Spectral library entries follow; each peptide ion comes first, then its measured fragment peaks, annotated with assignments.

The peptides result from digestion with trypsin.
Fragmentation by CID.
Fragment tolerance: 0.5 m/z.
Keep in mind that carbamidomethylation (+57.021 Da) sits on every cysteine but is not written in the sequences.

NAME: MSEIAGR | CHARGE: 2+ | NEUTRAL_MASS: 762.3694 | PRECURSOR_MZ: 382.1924
129.13 <10>,
146.04 <50>,
147.16 <10>,
187.14 <289>,
188.21 <35>,
191.08 <121> [a2],
199.11 <16>,
201.08 <42> [b2-H2O],
215.13 <181> [y2-NH3],
216.17 <28>,
217.07 <15>,
218.10 <19>,
219.10 <167> [b2],
225.22 <47>,
232.18 <99> [y2],
236.24 <13>,
253.20 <46>,
255.33 <10>,
294.07 <14>,
296.24 <15>,
298.29 <39>,
300.38 <11>,
302.22 <22>,
303.24 <303> [y3],
304.02 <20>,
307.73 <31>,
416.33 <364> [y4],
417.36 <15> [y4 13C],
432.54 <21>,
433.30 <57> [a4],
435.30 <73>,
436.26 <19>,
443.31 <13>,
444.41 <10>,
449.26 <47>,
460.22 <13>,
461.25 <90> [b4],
464.75 <16>,
470.49 <14>,
477.99 <14>,
503.33 <34>,
504.29 <19>,
514.31 <15>,
515.46 <10>,
527.25 <15>,
531.44 <15>,
532.26 <32> [b5],
545.32 <688> [y5],
546.32 <51> [y5 13C],
547.37 <46>,
548.33 <999>,
549.31 <230>,
550.35 <11>,
614.37 <52> [y6-H2O],
632.36 <638> [y6],
633.35 <72> [y6 13C],
642.36 <101>,
643.31 <20>,
661.42 <29>
ID confidence: 0.99

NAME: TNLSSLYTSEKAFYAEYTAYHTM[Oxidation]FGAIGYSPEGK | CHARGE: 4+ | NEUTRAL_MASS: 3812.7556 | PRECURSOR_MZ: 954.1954
430.25 <102> [y4],
517.18 <78> [y5],
680.35 <195> [y6],
681.43 <104> [y6 13C],
684.36 <77>,
737.31 <761> [y7],
738.41 <231> [y7 13C],
751.56 <79> [a7],
795.17 <76>,
828.58 <101>,
866.46 <75>,
867.40 <80>,
873.12 <224> [y16++],
959.62 <101>,
965.45 <207> [b25+++],
978.73 <145> [y10 or y26+++],
983.44 <110>,
989.18 <648> [b26+++],
994.49 <93>,
996.55 <105>,
1005.23 <316> [y18++],
1006.10 <161>,
1012.49 <132>,
1026.81 <999> [b27+++ or b18-H2O++],
1027.64 <384>,
1035.66 <96> [b18++],
1036.40 <88>,
1045.67 <424> [b28+++],
1046.31 <233>,
1060.66 <150> [y19-H2O++],
1062.70 <138>,
1067.09 <346> [y28+++],
1069.61 <278> [y19++],
1070.70 <150>,
1096.21 <80>,
1100.37 <513>,
1105.15 <517> [y20++],
1105.96 <189>,
1106.67 <87>,
1109.48 <191>,
1110.53 <340>,
1111.46 <86>,
1123.17 <115>,
1128.09 <125>,
1129.15 <391> [b30+++],
1129.91 <187>,
1134.07 <286>,
1156.66 <120>,
1162.69 <554> [y31+++],
1163.31 <447>,
1186.82 <269> [y21++],
1187.63 <91>,
1194.74 <146>,
1200.91 <543>,
1208.67 <96>,
1209.62 <158>,
1210.76 <101>,
1222.01 <90>,
1322.72 <76>,
1345.29 <193> [b23++],
1346.05 <94>,
1482.91 <398> [b26++],
1483.77 <358>,
1485.77 <92>
ID confidence: 0.99

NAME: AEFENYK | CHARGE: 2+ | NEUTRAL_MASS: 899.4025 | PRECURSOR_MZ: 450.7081
155.05 <32>,
173.09 <85> [a2],
201.01 <172> [b2],
244.15 <10>,
303.20 <16>,
310.25 <29> [y2],
358.33 <24>,
369.41 <19>,
479.91 <22>,
521.18 <11>,
553.26 <122> [y4],
554.26 <13> [y4 13C],
558.22 <18>,
591.28 <17> [b5],
669.38 <11>,
700.35 <999> [y5],
701.32 <132> [y5 13C],
811.40 <15> [y6-H2O],
829.36 <15>
ID confidence: 0.99

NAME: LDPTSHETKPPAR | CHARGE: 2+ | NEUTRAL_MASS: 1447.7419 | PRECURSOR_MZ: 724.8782
315.29 <375>,
343.33 <33> [y3],
354.22 <35>,
380.31 <59>,
411.24 <95>,
422.38 <32> [y4-H2O],
423.34 <91> [y4-NH3],
440.34 <999> [y4],
441.32 <190> [y4 13C],
442.36 <33>,
459.59 <44>,
468.49 <192> [y8++],
494.37 <44>,
496.29 <37> [b5-H2O],
502.96 <93> [y9-H2O++],
508.30 <118>,
512.00 <337> [y9++],
512.87 <42>,
524.37 <34>,
545.51 <58>,
552.26 <158>,
553.47 <128>,
558.55 <114>,
559.38 <33>,
562.49 <143> [y10++],
567.51 <346>,
568.40 <232> [y5],
569.36 <69> [y5 13C],
570.58 <33>,
571.60 <32>,
579.59 <71>,
580.60 <64>,
584.14 <58>,
588.92 <109>,
593.05 <224>,
594.12 <54>,
602.01 <501>,
603.02 <48>,
633.40 <41> [b6-H2O],
635.33 <77>,
636.29 <52>,
637.42 <33>,
651.39 <40> [b6],
652.47 <40> [y6-NH3],
653.41 <50>,
669.47 <137> [y6],
670.55 <56> [y6 13C],
763.45 <73>,
764.53 <32>,
780.41 <164> [b7],
781.45 <348> [y7-NH3],
782.43 <125> [y7-NH3 13C],
783.57 <39>,
798.51 <328> [y7],
799.50 <147> [y7 13C],
881.47 <70> [b8],
935.56 <172> [y8],
936.53 <89> [y8 13C],
991.61 <31> [b9-H2O],
1009.50 <162> [b9],
1010.51 <77> [b9 13C],
1022.54 <102> [y9],
1023.66 <61> [y9 13C],
1046.58 <33>
ID confidence: 0.99